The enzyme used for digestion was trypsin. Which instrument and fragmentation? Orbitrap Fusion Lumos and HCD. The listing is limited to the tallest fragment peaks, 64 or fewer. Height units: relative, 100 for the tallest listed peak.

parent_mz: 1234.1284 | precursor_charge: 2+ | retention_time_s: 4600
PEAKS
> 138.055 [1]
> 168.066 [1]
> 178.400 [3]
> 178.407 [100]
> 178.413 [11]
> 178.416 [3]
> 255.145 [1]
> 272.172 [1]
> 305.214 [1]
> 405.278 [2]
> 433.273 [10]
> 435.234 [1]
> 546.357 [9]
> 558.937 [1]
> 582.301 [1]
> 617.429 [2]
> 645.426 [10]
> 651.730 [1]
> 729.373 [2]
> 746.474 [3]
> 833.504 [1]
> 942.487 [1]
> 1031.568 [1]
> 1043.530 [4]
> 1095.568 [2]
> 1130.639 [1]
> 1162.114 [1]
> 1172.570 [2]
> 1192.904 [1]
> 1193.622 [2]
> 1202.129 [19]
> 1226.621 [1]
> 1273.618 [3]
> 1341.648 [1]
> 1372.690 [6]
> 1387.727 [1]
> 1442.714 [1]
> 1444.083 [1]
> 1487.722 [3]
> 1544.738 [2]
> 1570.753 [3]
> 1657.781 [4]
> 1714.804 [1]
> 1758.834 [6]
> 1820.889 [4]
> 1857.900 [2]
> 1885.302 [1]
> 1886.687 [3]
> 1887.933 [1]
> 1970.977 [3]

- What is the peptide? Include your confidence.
  (tmtpro)-QLVTSM(ox)DVTETNVFFYPR, 99%

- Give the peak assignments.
  272.17 -> y2; 435.23 -> y3; 582.30 -> y4; 729.37 -> y5; 942.49 -> y7; 1043.53 -> y8; 1172.57 -> y9; 1273.62 -> y10; 1372.69 -> y11; 1487.72 -> y12; 433.27 -> b1; 546.36 -> b2; 645.43 -> b3; 746.47 -> b4; 833.50 -> b5; 1095.57 -> b7; 255.15 -> y2-17; 1570.75 -> y13-64; 1657.78 -> y14-64; 1758.83 -> y15-64; 1857.90 -> y16-64; 1970.98 -> y17-64; 1031.57 -> b7-64; 1130.64 -> b8-64; 405.28 -> a1; 617.43 -> a3; 1202.13 -> parent-64(2+); 305.21 -> whole tag

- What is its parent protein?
  Protein transport protein Sec24C (SEC24C, P53992), residues 933 to 950.